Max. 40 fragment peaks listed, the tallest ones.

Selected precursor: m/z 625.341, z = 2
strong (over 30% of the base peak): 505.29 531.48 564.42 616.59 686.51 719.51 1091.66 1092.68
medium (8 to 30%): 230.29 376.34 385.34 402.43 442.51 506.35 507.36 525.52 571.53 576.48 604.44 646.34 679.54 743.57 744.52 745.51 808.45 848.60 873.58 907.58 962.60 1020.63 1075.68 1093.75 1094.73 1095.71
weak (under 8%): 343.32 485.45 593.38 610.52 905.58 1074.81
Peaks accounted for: 402.43 y3 +NIR, 531.48 y4 +E, 646.34 y5 +D, 745.51 y6 +V, 873.58 y7 +Q, 505.29 b2 +(tmt)-FQ, 604.44 b3 +V, 719.51 b4 +D, 848.60 b5 +E, 962.60 b6 +N, 1075.68 b7 +I, 385.34 y3-NH3, 576.48 a3, 616.59 prec-H2O^2
Call: (tmt)-FQVDENIR
Assignment confidence: high, 99%
Calculated mass: 1248.6665 Da
Share of listed intensity explained: 48%
Bonds covered: 7 of 7
Order taken from the database: none

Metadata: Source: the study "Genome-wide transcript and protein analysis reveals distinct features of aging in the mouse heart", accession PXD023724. The biological material was derived from Mus musculus. Sample conditions: strain: Diversity Outbred; material: heart; mixed in run: 10 mice of ages 6, 12 and 18 months, both sexes. The proteins underwent trypsin digestion. Precursors were fragmented using CID; instrument: Orbitrap Fusion. Fragment masses are of low resolution, good to about 0.5 m/z.